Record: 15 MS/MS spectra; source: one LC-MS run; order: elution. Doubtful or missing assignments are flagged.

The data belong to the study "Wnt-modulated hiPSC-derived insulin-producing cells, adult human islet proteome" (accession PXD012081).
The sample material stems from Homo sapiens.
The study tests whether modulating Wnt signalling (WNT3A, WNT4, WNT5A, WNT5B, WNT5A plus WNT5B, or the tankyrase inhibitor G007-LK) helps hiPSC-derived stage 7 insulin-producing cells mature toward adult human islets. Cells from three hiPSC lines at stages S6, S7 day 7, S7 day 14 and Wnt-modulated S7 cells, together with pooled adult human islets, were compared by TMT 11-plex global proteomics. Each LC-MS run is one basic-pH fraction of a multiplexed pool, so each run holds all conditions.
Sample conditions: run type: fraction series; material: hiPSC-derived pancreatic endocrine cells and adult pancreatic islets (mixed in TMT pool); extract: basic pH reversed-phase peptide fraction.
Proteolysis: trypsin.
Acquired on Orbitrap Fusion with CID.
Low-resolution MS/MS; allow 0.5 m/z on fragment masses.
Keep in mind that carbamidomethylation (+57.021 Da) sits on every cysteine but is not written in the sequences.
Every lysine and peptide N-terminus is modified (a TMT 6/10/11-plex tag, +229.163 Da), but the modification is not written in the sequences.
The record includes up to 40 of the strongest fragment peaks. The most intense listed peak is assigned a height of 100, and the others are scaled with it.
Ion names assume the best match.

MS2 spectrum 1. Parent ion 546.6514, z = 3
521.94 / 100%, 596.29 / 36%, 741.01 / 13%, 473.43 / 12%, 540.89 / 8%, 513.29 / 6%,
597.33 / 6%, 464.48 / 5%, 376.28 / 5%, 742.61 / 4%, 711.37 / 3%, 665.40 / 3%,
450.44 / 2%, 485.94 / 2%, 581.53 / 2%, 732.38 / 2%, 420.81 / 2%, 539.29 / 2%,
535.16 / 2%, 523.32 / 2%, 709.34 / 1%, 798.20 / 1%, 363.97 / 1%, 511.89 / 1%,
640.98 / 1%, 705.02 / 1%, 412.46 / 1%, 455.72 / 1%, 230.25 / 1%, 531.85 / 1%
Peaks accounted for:
521.94	b7²⁺
596.29	y3
597.33	y3+i
464.48	b6²⁺
376.28	y1
711.37	y4
Potential peptides:
1. RIVQNSN[+0.9840]GYK - 0.99
Order not shown by the fragments: R1-S6, G8-Y9

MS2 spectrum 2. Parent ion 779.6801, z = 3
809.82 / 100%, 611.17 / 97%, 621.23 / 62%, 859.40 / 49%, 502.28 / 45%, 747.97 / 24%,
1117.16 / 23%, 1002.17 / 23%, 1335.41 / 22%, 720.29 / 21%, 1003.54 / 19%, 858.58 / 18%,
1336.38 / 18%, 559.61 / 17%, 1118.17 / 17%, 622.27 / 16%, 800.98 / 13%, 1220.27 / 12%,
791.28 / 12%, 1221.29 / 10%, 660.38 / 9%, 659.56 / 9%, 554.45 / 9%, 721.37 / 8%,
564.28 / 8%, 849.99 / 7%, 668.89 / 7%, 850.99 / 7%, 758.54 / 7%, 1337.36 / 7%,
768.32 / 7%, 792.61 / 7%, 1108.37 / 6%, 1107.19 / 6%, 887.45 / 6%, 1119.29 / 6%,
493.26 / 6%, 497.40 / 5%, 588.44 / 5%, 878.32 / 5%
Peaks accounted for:
809.82	b12²⁺
621.23	y5
1117.16	y10
1002.17	y9
1335.41	b9
720.29	y6
858.58	b13²⁺
1336.38	b9+i
559.61	y10²⁺
1118.17	y10+i
622.27	y5+i
1220.27	b8
791.28	y7 or b4
1221.29	b8+i
554.45	b7²⁺
721.37	y6+i
564.28	y4
849.99	b13-H2O²⁺
878.32	b5
Potential peptides:
1. LCQCSDNIDPNAVGNCN[+0.9840]R - 0.55
2. LCQCSDNIDPNAVGN[+0.9840]CNR - 0.35
Too few site-determining ions to place the modification firmly.

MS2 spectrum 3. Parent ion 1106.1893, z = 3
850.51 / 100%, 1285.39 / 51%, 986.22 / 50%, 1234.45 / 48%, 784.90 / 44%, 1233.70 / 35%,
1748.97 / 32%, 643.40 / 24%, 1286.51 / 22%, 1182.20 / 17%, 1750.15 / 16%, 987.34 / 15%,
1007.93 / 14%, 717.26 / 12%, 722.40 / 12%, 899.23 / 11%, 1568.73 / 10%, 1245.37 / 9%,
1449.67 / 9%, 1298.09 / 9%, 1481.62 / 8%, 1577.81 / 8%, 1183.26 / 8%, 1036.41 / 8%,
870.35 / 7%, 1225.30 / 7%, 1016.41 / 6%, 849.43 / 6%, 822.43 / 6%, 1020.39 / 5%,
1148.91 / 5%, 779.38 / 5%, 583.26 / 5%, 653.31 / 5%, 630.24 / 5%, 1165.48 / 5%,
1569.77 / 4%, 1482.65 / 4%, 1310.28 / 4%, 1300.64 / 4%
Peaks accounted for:
850.51	b8
1285.39	y13
986.22	y10
1234.45	y25²⁺
784.90	y16²⁺
1748.97	b17
643.40	y13²⁺
1286.51	y13+i
1750.15	b17+i
987.34	y10+i
1007.93	y20²⁺
717.26	y7
722.40	b6
1568.73	y16
1245.37	b12
1449.67	b14
1298.09	y27²⁺
1577.81	b15
1036.41	y21²⁺
870.35	y18²⁺
1016.41	b20²⁺
822.43	a8
1020.39	b10
1148.91	y23²⁺
779.38	b7
630.24	y6
1569.77	y16+i
1300.64	b26²⁺
Potential peptides:
1. GPP[+15.9949]GPAGAP[+15.9949]GPQGFQGNPGEP[+15.9949]GEP[+15.9949]GVSGPM[+15.9949]GPR - 0.35

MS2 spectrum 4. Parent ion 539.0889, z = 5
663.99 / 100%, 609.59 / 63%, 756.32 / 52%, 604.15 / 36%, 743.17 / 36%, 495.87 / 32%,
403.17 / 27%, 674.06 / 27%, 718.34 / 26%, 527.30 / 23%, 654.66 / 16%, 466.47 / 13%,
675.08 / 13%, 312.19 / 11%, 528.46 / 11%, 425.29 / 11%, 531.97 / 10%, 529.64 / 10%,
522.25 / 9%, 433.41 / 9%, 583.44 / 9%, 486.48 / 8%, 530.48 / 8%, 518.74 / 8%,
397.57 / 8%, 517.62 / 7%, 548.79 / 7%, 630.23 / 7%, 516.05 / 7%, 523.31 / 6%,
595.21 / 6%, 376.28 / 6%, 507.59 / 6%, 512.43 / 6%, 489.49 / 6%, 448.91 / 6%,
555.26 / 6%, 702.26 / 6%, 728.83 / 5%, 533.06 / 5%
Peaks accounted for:
663.99	b13³⁺
609.59	b12³⁺
756.32	b15³⁺
604.15	y9²⁺
743.17	b9²⁺
495.87	b9³⁺
403.17	y9³⁺
718.34	b14³⁺
466.47	b4²⁺
312.19	y2
425.29	y3
522.25	y4-NH3 or b10-H2O³⁺
433.41	y6²⁺
516.05	b5²⁺
555.26	y8²⁺
702.26	y5
Potential peptides:
1. QKTDVSTEHPPFYYNIHR at M+1 - 0.99
Order not shown by the fragments: Q1-D4, S6-H9, P11-F12, H17-R18

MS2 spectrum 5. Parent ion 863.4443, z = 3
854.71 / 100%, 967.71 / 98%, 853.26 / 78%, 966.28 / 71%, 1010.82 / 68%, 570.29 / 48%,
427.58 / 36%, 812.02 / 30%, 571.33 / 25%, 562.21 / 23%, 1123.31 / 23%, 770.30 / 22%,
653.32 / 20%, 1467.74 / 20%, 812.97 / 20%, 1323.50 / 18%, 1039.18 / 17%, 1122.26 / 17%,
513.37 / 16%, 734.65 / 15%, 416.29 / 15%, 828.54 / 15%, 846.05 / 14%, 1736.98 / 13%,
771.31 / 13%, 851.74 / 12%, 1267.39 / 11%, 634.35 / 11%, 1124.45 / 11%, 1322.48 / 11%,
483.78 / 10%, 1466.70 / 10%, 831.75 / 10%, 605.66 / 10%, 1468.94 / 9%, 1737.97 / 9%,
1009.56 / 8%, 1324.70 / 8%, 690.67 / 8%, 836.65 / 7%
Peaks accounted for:
853.26	y9 or b7
966.28	b8
570.29	y6
427.58	y9²⁺ or b7²⁺
812.02	y18²⁺
513.37	y5
416.29	y4 or b2
1322.48	b12
483.78	b8²⁺
1466.70	b14
605.66	y13²⁺
1009.56	y11
690.67	b13²⁺
Potential peptides:
1. GEP[+15.9949]GPP[+15.9949]GLP[+15.9949]GSVGSP[+15.9949]GVP[+15.9949]GIGPP[+15.9949]GAR - 0.35

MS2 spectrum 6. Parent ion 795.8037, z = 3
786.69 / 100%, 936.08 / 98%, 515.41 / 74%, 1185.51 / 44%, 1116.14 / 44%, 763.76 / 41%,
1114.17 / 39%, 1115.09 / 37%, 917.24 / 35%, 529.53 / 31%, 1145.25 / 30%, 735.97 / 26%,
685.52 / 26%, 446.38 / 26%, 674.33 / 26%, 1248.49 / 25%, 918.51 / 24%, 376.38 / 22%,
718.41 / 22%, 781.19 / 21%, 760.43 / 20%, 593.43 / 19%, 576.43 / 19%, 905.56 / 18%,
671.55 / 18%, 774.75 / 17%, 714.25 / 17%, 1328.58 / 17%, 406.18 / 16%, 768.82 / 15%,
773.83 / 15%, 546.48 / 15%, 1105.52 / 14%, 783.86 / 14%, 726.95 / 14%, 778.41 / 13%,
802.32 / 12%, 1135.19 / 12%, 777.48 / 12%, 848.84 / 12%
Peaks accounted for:
786.69	y5
936.08	y14²⁺
515.41	b3
529.53	b6²⁺
735.97	b11²⁺
685.52	b10²⁺
376.38	y1
576.43	y3
905.56	b14²⁺
671.55	y4-H2O
726.95	b11-H2O²⁺
Potential peptides:
1. GLN[+0.9840]GQKPSGATEPITVK - 0.95
Order not shown by the fragments: G1-N3, G4-K6, P7-A10, P13-I14, T15-V16

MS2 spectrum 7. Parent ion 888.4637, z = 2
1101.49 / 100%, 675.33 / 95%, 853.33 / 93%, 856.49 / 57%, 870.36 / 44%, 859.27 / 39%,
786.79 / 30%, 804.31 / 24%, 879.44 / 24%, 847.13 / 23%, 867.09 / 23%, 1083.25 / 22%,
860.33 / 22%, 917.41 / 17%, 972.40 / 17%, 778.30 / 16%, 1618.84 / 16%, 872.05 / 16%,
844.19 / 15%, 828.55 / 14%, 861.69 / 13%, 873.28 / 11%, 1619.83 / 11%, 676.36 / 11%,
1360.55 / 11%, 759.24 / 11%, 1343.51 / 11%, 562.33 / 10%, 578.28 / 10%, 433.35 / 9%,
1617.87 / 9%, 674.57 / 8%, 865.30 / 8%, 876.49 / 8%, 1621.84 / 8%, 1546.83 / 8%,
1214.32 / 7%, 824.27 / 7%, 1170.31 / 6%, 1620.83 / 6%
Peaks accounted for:
1101.49	y8
675.33	b4
859.27	y6
804.31	b5
879.44	parent-H2O²⁺
860.33	y6+i
917.41	b6
972.40	y7
676.36	b4+i
1360.55	y11
1343.51	b10
562.33	y3
433.35	y2
1214.32	b9
Potential peptides:
1. WGSN[+0.9840]ELPAEEGK - 0.98
Order not shown by the fragments: G2-N4, P7-E9, G11-K12

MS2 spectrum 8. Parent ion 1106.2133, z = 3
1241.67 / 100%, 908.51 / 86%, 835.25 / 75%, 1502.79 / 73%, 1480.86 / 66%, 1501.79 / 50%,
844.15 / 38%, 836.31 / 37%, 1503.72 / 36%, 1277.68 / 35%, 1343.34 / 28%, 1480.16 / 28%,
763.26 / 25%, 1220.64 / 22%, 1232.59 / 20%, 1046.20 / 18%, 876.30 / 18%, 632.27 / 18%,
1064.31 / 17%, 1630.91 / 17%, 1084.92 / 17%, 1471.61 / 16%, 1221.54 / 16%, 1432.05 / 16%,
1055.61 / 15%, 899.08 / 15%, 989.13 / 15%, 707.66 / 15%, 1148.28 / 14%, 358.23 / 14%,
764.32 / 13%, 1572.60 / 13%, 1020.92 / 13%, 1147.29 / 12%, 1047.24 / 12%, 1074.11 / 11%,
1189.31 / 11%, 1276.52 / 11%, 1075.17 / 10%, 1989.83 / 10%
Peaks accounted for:
1241.67	y26²⁺
835.25	b7
1502.79	y16
844.15	b16²⁺
836.31	b7+i
1503.72	y16+i
1277.68	b24²⁺
1343.34	b25²⁺
1480.16	y31²⁺
763.26	y9
1232.59	y26-H2O²⁺
1046.20	y12
876.30	y10
632.27	y8
1064.31	y22²⁺
1630.91	y17
1471.61	y31-NH3²⁺ or y31-H2O²⁺
1432.05	y30²⁺
1055.61	y22-H2O²⁺
899.08	b17-H2O²⁺
707.66	b13²⁺
358.23	b2
764.32	y9+i
1020.92	b19²⁺
1147.29	y13
1047.24	y12+i
1276.52	y14
Potential peptides:
1. GAPPPGEPGLSHSGSEQPEQ[+0.9840]TGLLMGGASGGAR - 0.35
2. GAPPPGEPGLSHSGSEQPEQTGLLMGGASGGAR at M+1 - 0.25
3. GAPPPGEPGLSHSGSEQ[+0.9840]PEQTGLLMGGASGGAR - 0.20

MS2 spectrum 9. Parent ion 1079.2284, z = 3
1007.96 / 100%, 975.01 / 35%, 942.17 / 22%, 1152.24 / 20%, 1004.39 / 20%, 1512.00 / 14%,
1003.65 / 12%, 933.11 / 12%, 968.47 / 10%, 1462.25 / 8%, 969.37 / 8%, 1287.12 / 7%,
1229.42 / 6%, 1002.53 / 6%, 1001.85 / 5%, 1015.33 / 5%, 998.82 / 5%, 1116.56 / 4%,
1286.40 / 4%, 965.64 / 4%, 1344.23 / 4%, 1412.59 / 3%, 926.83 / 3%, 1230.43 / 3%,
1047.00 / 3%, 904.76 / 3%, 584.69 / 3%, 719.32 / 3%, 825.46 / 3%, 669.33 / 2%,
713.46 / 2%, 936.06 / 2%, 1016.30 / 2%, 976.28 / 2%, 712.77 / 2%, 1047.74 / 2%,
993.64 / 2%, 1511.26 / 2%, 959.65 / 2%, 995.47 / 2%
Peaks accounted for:
1007.96	b29³⁺
975.01	b28³⁺
942.17	b27³⁺
1152.24	b22²⁺
1004.39	y10
1003.65	b19²⁺
933.11	y9
968.47	b18²⁺
1229.42	y12
1116.56	b21²⁺
1286.40	b25²⁺
1230.43	y12+i
825.46	b15²⁺
669.33	b12²⁺
Potential peptides:
1. RVASGPSPGEGISPQSAQAPQAPGDNHVVPV - 0.90
Peptide ends: one end was not made by the enzyme
Order not shown by the fragments: R1-I12, S13-Q15, S16-Q18, P20-Q21, P23-D25, N26-H27, P30-V31

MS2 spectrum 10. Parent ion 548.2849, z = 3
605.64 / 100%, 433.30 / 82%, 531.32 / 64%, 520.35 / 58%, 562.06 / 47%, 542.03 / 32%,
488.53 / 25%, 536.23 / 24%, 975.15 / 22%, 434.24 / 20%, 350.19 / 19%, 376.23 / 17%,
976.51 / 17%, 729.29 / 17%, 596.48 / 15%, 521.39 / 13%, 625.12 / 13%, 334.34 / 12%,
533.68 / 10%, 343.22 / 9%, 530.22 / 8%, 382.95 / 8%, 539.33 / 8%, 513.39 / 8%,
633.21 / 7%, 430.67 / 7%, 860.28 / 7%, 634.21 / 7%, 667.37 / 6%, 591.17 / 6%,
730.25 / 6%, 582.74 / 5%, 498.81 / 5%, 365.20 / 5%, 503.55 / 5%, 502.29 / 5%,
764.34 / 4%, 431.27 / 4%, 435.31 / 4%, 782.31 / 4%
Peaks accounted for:
605.64	b8²⁺
433.30	y2
520.35	y3
562.06	b7²⁺
542.03	parent-H2O³⁺
488.53	b6²⁺
434.24	y2+i
376.23	y1
729.29	b4
596.48	b8-H2O²⁺
521.39	y3+i
334.34	y4²⁺
343.22	b1
430.67	b5²⁺
860.28	b5
667.37	y4
730.25	b4+i
502.29	y3-H2O
764.34	y5-H2O
782.31	y5
Potential peptides:
1. LPCEMDFSGK at M+1 - 0.99
Order not shown by the fragments: P2-E4

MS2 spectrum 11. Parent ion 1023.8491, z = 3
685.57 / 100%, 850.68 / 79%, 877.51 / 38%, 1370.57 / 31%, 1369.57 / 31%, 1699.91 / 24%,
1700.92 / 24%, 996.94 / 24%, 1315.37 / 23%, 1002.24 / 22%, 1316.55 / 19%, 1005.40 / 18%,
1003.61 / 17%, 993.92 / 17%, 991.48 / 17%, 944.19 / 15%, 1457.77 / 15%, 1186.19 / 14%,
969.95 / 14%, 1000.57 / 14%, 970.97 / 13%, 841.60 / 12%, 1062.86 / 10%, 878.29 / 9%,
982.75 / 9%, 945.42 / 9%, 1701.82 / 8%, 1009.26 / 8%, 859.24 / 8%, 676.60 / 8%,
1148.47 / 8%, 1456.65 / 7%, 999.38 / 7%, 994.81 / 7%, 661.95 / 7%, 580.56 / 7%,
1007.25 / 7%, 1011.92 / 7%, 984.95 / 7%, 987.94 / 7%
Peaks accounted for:
685.57	y9²⁺
850.68	b12²⁺
877.51	y12²⁺
1370.57	y9+i
1369.57	y9
996.94	b15-NH3²⁺ or b15-H2O²⁺
1315.37	b9
1316.55	b9+i
1005.40	b15²⁺
944.19	y5
841.60	b12-H2O²⁺ or b12-NH3²⁺
1062.86	b16²⁺
984.95	y14²⁺
Potential peptides:
1. YYSEEAEVDLRDPGRDYELYK at M+1 - 0.85
Order not shown by the fragments: Y1-E7, V8-D9, L10-D12, P13-R15, Y17-K21

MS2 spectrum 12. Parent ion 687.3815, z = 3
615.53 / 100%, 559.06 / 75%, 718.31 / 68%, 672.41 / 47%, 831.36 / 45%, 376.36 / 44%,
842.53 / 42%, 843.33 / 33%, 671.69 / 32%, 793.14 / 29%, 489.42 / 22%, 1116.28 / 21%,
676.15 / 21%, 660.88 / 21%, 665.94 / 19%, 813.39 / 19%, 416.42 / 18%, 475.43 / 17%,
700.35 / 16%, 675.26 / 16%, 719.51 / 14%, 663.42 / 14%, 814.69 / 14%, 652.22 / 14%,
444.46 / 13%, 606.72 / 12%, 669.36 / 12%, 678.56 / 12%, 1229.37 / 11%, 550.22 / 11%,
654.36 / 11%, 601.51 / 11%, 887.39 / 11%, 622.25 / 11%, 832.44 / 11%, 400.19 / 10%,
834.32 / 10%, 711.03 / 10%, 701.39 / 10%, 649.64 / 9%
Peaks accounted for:
615.53	b9²⁺
559.06	b8²⁺ or b3
718.31	y4
831.36	y5
376.36	y1
842.53	b13²⁺
671.69	b10²⁺
489.42	y2
1116.28	b8
813.39	y5-H2O
416.42	y5²⁺
700.35	y4-H2O
719.51	y4+i
669.36	b4-H2O
1229.37	b9
887.39	b6
832.44	y5+i
701.39	y4-H2O+i
Potential peptides:
1. DTLQEANDILNN[+0.9840]LK - 0.55
2. DTLQEANDILN[+0.9840]NLK - 0.40
Too few site-determining ions to place the modification firmly.

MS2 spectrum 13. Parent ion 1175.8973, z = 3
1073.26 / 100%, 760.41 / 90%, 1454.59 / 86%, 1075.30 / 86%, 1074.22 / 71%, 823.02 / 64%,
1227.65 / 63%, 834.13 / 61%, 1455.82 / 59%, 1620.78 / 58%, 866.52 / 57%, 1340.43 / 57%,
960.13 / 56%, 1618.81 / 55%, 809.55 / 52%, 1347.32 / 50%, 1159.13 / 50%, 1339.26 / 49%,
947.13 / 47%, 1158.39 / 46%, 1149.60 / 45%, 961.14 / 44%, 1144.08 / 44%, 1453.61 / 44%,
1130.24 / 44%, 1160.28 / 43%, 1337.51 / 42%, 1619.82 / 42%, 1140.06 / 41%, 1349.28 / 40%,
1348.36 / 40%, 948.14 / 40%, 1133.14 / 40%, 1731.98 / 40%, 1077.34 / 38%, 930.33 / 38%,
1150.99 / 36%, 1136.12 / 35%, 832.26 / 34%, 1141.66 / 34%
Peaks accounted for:
1073.26	b9
1075.30	y9
1074.22	b9+i
960.13	b8
1618.81	b28²⁺
1347.32	b11 or y23²⁺
1339.26	y11
947.13	y8
1453.61	y12
930.33	b16²⁺
Potential peptides:
1. DTEGGAAEINCNGVIEVINYTQNSNNETLR at M+1 - 0.30
2. DTEGGAAEINCN[+0.9840]GVIEVINYTQNSNNETLR - 0.20
3. DTEGGAAEIN[+0.9840]CNGVIEVINYTQNSNNETLR - 0.05

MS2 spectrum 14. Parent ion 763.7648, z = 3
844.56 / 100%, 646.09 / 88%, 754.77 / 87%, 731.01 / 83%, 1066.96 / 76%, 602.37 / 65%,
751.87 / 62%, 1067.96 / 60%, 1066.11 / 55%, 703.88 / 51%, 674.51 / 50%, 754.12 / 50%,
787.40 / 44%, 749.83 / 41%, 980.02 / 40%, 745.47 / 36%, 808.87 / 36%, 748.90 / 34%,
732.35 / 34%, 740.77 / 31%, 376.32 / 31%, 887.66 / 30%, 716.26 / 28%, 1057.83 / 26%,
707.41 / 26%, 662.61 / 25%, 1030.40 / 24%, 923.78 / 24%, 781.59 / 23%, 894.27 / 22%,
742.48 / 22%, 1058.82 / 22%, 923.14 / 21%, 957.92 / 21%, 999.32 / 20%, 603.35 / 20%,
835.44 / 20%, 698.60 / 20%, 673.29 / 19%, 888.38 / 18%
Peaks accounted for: no assignments
Potential peptides: no confident match

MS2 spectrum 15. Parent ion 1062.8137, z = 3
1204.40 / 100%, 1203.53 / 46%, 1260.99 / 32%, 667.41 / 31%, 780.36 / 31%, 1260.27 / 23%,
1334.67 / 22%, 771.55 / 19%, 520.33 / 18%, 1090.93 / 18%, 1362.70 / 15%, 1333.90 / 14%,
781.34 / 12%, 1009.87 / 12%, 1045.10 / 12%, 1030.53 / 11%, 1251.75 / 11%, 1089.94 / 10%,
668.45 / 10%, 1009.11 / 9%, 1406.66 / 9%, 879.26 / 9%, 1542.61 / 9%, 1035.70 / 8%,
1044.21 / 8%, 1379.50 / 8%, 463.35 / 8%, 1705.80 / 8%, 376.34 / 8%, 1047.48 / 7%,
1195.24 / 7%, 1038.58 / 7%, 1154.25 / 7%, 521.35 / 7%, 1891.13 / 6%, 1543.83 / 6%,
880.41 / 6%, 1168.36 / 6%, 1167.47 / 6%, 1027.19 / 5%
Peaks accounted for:
1203.53	b17²⁺
667.41	y4
780.36	y5
1260.27	b18²⁺
771.55	b10²⁺
520.33	y3
1333.90	b19²⁺
781.34	y5+i
1009.87	b14²⁺
1089.94	b15²⁺
668.45	y4+i
879.26	y6
463.35	y2
376.34	y1
1154.25	b16²⁺
521.35	y3+i
880.41	y6+i
1167.47	y8
Potential peptides:
1. AYCYN[+0.9840]GMCQYYDAQCQVIFGSK at M+1 - 0.90
Order not shown by the fragments: A1-Y10, Y11-Q14